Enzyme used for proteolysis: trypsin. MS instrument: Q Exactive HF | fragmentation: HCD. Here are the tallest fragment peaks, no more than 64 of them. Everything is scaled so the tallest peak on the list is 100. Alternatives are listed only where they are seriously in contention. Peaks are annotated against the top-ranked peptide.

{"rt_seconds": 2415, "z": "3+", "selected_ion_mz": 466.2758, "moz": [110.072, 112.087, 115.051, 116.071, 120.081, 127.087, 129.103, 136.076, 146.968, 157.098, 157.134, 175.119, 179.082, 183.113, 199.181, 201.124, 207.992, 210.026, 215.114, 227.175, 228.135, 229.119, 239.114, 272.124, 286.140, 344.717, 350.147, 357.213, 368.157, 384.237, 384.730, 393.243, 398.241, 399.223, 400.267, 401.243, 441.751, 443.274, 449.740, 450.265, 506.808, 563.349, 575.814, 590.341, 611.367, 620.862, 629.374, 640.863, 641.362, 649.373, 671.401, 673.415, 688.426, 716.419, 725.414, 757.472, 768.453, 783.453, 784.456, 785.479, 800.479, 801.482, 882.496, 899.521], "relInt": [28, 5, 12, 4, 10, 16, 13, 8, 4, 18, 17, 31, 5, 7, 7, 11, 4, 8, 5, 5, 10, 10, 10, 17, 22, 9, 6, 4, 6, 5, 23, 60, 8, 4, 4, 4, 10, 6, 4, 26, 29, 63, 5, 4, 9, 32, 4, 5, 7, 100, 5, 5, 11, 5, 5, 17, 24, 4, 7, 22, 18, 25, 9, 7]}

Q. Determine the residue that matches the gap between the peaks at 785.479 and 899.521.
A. Observed difference: 114.042. Matching residue: asparagine (N). Residue mass: 114.043.

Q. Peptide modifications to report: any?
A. No.

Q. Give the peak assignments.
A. 112.09 [imm. R-NH3]; 120.08 [imm. F]; 129.10 [a2]; 157.10 [b2]; 175.12 [y1]; 199.18 [LL-CO internal]; 201.12 [DL-CO internal]; 227.18 [LL internal]; 228.14 [LN internal]; 229.12 [DL internal]; 272.12 [b3]; 286.14 [GDL internal]; 344.72 [y5^2+]; 384.73 [y6-NH3^2+]; 393.24 [y6^2+]; 399.22 [GDLL internal]; 441.75 [y7-NH3^2+]; 450.27 [y7^2+]; 506.81 [y8^2+]; 563.35 [y9^2+]; 611.37 [PPLFR internal]; 620.86 [y10^2+]; 640.86 [y11-NH3^2+]; 641.36 [y11-NH3^2+ iso1]; 649.37 [y11^2+]; 671.40 [y5-NH3]; 688.43 [y5]; 768.45 [y6-NH3]; 785.48 [y6]; 882.50 [y7-NH3]; 899.52 [y7]

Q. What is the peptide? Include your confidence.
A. VGDLLNPPLFRR (firm, 99%)

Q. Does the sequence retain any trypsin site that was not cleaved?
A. Cleavage did not occur after R11; the total is 1.

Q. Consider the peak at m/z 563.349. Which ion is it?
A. The ion observed at m/z 563.349 is y9^2+. It represents the last 9 residues (LLNPPLFRR), charge 2+.

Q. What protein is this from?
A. Adenylosuccinate synthetase (purA, A0A0S4KRV6), residues 148 to 159.

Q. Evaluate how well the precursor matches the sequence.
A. Error in ppm: +4.9 (calculated m/z 466.2735).